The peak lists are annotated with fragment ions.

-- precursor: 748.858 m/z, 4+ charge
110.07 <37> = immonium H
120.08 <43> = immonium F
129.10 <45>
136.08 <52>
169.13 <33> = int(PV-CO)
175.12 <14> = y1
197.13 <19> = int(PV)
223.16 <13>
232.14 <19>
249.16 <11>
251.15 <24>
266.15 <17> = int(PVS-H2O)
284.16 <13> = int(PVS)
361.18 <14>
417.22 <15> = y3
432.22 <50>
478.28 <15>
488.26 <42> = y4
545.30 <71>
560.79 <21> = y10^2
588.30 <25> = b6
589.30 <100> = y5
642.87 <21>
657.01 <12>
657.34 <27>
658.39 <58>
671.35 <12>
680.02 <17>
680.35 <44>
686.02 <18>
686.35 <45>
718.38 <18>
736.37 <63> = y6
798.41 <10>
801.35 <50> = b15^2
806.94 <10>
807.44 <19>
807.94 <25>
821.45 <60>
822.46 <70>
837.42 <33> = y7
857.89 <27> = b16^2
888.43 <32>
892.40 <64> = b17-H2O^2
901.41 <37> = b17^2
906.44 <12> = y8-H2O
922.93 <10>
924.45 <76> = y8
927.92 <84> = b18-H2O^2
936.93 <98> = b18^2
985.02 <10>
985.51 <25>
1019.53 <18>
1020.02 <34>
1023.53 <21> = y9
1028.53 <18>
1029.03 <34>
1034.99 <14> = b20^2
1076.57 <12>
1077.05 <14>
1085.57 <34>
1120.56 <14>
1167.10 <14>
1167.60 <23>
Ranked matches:
1. KGDSSLPFCDLHGEDISAPVSTFTAQNR, probability 0.90
Mods: none | Formula: C128H198N36O45S | Theoretical neutral mass: 2991.4032 Da | Intensity explained: 47% | Bonds covered: 13 of 27 | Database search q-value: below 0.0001 | Protein match: Glycosyl transferase family 51 (Amuc_2122, B2UPQ3) | Position in protein: 722-749 | Taxon: Akkermansia muciniphila
Looks chimeric with: HLNIKPQVDRYTFPSGNSLYLLAEGR/4 at m/z 747.90, with 232.14 y2, 251.15 b2, 361.18 y3, 432.22 y4, 478.28 b4, 545.30 y5, 658.39 y6, 821.45 y7

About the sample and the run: The sample under study is from Akkermansia muciniphila ATCC BAA-835. Conditions of this sample: strain: MucT (ATCC BAA-835); material: cells; medium: basal medium; treatment: vehicle control; time: 12 h. The protease used was trypsin. Instrument and fragmentation method: Orbitrap Exploris 480, HCD.